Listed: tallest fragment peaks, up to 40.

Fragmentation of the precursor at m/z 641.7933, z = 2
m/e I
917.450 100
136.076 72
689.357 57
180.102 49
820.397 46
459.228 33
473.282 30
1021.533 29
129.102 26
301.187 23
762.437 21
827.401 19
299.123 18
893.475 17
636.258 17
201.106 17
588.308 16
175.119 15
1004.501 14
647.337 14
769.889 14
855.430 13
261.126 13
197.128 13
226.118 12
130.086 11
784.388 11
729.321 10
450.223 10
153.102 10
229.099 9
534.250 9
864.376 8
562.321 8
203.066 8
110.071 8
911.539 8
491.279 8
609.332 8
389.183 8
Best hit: SDYPMTDGQLR (prob. 0.99)
Modified residues: none
Mass error: +4.7 ppm
Intensity explained: 50%
Bonds covered: 7 of 10
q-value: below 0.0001
Observed mass: 1281.572 Da
Order not shown by the fragments: S1-D2, G8-L10
Matched peaks: 136.076 is imm. Y, 175.119 is y1, 201.106 is int(PM-CO), 203.066 is b2, 229.099 is int(PM), 450.223 is y8-H2O(2+), 459.228 is y8(2+), 473.282 is y4, 588.308 is y5, 689.357 is y6, 820.397 is y7, 917.450 is y8
Probably mixed in: LM(ox)QMSLATSGVK (2+, m/z 641.33): 261.126 is b2, 389.183 is b3, 491.279 is y5, 562.321 is y6, 762.437 is y8, 893.475 is y9, 1021.533 is y10

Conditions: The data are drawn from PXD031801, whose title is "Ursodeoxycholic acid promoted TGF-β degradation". The sample was prepared from Mus musculus. The enzyme used for digestion was trypsin. Instrument and fragmentation method: Orbitrap Fusion Lumos, HCD.